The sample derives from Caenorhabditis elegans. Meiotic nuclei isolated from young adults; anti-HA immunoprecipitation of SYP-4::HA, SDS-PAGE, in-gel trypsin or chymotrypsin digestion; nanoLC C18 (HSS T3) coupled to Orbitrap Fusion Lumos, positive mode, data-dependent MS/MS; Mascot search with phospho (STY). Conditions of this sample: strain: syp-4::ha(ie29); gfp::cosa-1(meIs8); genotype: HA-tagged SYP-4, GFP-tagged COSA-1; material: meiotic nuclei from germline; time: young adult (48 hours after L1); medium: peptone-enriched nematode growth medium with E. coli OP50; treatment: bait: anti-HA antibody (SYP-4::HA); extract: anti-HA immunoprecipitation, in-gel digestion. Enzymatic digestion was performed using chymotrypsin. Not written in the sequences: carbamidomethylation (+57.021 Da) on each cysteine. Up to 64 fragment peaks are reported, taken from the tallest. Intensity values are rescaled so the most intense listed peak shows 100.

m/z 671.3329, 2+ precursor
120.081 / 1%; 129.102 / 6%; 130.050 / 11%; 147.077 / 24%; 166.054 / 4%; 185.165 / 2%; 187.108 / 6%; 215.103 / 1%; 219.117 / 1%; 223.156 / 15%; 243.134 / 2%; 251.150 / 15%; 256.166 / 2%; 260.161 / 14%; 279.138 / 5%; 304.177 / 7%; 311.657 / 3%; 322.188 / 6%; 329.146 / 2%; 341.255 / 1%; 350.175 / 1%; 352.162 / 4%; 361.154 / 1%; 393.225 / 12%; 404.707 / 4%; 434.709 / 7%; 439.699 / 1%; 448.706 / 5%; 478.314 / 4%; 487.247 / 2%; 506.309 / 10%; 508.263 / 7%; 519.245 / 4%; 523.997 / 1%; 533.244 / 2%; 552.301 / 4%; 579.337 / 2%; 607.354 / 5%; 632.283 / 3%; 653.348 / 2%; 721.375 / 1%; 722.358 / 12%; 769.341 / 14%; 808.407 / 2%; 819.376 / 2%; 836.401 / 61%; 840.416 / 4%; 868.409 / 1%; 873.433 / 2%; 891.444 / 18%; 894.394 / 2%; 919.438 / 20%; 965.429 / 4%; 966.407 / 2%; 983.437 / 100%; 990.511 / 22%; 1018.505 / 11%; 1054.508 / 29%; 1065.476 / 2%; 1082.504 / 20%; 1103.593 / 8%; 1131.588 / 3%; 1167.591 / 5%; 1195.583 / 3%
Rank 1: DVHRVDNM[Oxidation]VIQ, confident, 99%
Mods: oxidation on M8
Calculated mass: 1340.6507 Da
Precursor error: +0.4 ppm
Intensity explained: 67%
Bond coverage: 8 of 10
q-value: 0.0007
Taxon: Caenorhabditis elegans
Termini: one end was not made by the enzyme
Order taken from the database: D1-V2, V5-D6
Matched peaks:
b8: 983.437
b7: 836.401
a9: 1054.508
y1: 147.077
y8: 990.511
b9: 1082.504
b8-CH4SO: 919.438
y2: 260.161
b6: 722.358
y1-NH3: 130.050
b9-CH4SO: 1018.505
b4: 508.263
a2: 187.108
a10: 1167.591
b3: 352.162
b8-H2O: 965.429
b10-CH4SO: 1131.588
b10: 1195.583
y8-NH3 2+: 487.247
b7-NH3: 819.376
a7: 808.407
y2-NH3: 243.134
b9-NH3 2+: 533.244
internal VDN: 329.146
b8-NH3: 966.407
b9-NH3: 1065.476
b2: 215.103
internal NM[Oxidation]V: 361.154